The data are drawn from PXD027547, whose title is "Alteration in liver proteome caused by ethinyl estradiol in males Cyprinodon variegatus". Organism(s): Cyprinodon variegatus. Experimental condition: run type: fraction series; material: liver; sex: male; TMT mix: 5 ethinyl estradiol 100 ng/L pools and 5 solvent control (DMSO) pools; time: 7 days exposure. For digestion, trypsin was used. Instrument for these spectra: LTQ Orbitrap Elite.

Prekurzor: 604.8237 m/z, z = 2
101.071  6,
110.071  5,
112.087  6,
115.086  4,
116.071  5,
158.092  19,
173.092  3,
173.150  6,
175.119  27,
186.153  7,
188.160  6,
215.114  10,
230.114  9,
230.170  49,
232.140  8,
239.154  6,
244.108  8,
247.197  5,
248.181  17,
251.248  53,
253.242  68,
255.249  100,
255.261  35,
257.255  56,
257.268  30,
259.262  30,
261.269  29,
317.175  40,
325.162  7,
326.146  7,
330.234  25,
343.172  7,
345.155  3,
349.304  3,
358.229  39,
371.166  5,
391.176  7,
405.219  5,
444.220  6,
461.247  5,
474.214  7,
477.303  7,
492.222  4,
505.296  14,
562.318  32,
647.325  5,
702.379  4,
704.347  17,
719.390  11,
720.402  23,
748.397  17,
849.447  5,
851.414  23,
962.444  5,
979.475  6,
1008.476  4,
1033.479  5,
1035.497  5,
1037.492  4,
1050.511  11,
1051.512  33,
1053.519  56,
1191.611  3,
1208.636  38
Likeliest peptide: (+229.16)-QFGWTQGR (secure, 99%)
Calculated mass: 1207.6301 Da
Share of listed intensity explained: 36%
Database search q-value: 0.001
Taxon: Cyprinodon variegatus
Measured neutral mass: 1207.633 Da
Residues the ladder does not order: none
Fragment ions: 101.071 = Imm-Q, 112.087 = Imm-R-NH3, 158.092 = y1-NH3, 175.119 = y1, 215.114 = y2-NH3, 230.170 = tag ion, 232.140 = y2, 330.234 = a1, 343.172 = y3-NH3, 345.155 = int(GWT), 358.229 = b1, 391.176 = int(FGW), 444.220 = y4-NH3, 461.247 = y4, 477.303 = a2, 492.222 = int(FGWT), 505.296 = b2, 562.318 = b3, 647.325 = y5, 704.347 = y6, 720.402 = a4, 748.397 = b4, 849.447 = b5, 851.414 = y7, 1208.636 = precursor